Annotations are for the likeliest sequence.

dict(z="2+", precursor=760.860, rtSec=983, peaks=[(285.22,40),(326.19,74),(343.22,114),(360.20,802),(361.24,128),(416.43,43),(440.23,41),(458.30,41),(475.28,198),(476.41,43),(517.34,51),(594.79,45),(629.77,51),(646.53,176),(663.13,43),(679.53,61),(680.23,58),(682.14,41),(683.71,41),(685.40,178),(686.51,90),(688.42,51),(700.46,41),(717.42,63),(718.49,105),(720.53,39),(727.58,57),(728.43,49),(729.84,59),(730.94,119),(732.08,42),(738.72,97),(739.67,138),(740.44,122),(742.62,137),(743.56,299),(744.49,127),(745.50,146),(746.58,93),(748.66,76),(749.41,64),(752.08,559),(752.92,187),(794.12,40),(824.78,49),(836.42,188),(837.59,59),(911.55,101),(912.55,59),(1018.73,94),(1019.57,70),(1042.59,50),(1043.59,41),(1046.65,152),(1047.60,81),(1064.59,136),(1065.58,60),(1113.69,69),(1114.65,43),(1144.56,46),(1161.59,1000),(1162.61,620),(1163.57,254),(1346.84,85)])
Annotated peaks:
343.22 y3-NH3 or y6^2+
360.20 y3
361.24 y3 isotope
458.30 y4-NH3
475.28 y4
476.41 y4 isotope
629.77 y11^2+
680.23 b6
685.40 y6
686.51 y6 isotope
752.08 p-H2O^2+
836.42 b7
837.59 b7 isotope
911.55 y8-NH3
912.55 y8-NH3 isotope
1042.59 y9-NH3
1043.59 y9-NH3 isotope
1046.65 b9
1047.60 b9 isotope
1113.69 y10-NH3
1114.65 y10-NH3 isotope
1144.56 b10-NH3
1161.59 b10
1162.61 b10 isotope
Shortlist:
1) MMQAMSRPLN(+0.98)ANR [0.98]
PTMs: deamidation on N10 | Elemental formula: C60H105N21O19S3 | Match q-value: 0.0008 | Protein: Enoyl-CoA hydratase/isomerase domain-containing protein (Tb11.01.1910, Q383R4) | Position in protein: 234-246 | Taxon: Trypanosoma brucei | Observed mass: 1519.705 Da | Residues the ladder does not order: Q3-S6, P8-L9, A11-R13

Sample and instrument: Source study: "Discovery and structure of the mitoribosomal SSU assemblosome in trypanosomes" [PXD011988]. Derived from Trypanosoma brucei brucei TREU927. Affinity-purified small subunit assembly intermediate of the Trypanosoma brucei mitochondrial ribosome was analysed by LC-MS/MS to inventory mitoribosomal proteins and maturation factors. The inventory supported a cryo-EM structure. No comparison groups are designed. Sample conditions: strain: TREU927; material: affinity-purified mitoribosomal small subunit assembly intermediate. enzyme=trypsin. The mass spectrometer used for acquisition was LTQ Orbitrap Elite. Fragment masses are of low resolution, good to about 0.5 m/z.